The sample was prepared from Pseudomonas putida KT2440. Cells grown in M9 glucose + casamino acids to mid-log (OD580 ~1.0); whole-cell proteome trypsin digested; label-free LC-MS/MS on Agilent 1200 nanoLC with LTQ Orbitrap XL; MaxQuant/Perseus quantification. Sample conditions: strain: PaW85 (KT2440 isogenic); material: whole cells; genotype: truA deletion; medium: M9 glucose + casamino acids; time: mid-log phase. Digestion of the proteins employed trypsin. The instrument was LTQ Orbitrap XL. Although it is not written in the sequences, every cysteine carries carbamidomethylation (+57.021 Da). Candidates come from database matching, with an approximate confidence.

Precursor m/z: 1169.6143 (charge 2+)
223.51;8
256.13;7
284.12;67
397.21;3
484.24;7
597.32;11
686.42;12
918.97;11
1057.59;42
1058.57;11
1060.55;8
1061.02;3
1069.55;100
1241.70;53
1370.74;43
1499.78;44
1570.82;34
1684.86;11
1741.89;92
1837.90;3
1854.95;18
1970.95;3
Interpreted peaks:
686.42 y6
1057.59 y9
1241.70 y11
1370.74 y12
1499.78 y13
1570.82 y14
1684.86 y15
1741.89 y16
1854.95 y17
1069.55 y20++
484.24 b5
597.32 b6
918.97 y17-H2O++
1060.55 y20-H2O++
1061.02 y20-NH3++
256.13 internal SPA
284.12 internal PAD
ID: ISPADLGNAEEAIELEREVGLL (0.65) or ISPADLGNAEEALELEREVGLL (0.25)
Precursor neutral mass: 2337.214 Da